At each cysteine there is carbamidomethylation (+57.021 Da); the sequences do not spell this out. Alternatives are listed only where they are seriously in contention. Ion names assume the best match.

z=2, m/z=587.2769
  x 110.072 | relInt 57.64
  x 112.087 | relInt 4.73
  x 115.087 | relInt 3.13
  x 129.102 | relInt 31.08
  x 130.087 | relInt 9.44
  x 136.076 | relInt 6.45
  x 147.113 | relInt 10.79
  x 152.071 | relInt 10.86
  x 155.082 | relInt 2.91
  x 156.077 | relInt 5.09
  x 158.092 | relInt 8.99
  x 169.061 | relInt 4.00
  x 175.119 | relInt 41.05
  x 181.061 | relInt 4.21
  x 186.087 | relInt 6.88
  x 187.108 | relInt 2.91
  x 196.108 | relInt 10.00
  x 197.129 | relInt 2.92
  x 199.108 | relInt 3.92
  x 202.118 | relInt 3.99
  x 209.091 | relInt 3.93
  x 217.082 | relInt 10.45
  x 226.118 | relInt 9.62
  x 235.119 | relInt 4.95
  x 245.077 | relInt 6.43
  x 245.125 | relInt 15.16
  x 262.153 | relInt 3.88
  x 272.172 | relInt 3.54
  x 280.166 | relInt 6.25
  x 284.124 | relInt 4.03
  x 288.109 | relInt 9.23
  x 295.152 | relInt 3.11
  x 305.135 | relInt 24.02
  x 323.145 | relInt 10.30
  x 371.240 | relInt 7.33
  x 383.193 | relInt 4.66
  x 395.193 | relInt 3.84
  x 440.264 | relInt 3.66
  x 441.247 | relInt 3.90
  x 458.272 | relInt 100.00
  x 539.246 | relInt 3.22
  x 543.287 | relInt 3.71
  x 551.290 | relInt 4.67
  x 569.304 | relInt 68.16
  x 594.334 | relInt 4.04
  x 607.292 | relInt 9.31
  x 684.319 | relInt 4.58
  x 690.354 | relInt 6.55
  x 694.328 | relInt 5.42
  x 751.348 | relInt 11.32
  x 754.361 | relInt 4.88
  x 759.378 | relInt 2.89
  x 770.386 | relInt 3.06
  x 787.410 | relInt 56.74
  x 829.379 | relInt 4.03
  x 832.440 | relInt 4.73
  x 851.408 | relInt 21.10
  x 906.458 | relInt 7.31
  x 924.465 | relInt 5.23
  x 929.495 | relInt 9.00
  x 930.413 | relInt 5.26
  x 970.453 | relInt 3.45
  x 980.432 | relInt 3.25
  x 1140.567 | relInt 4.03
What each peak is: y1 175.119, y5 607.292, y6 754.361, y7 851.408, b2 186.087, b3 323.145, y3-64 371.240, y5-64 543.287, y6-64 690.354, y7-64 787.410, y8-64 924.465, y8-18 970.453, b2-17 169.061, b3-18 305.135, a2 158.092, a3 295.152, imm(H) 110.072, imm(R-17) 112.087
Rank 1: GQHPFGDM[+15.9949]LR
Conf.: almost certain, 99%
Elemental formula: C50H76N16O15S
Theoretical neutral mass: 1172.5397 Da
Precursor mass error: -0.4 ppm
Intensity explained: 38%
Bonds covered: 5 of 9
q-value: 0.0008

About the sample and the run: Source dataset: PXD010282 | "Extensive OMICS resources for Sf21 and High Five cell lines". Organisms in this study: Spodoptera frugiperda and Trichoplusia ni. Sample details: strain: Sf21; material: cells; extract: tryptic peptides, high pH reversed-phase prefractionated; method: MaxQuant Andromeda peak list, HCD FTMS. Cleavage enzyme: trypsin. Fragment peaks have been charge-reduced to 1+ wherever their charge could be determined.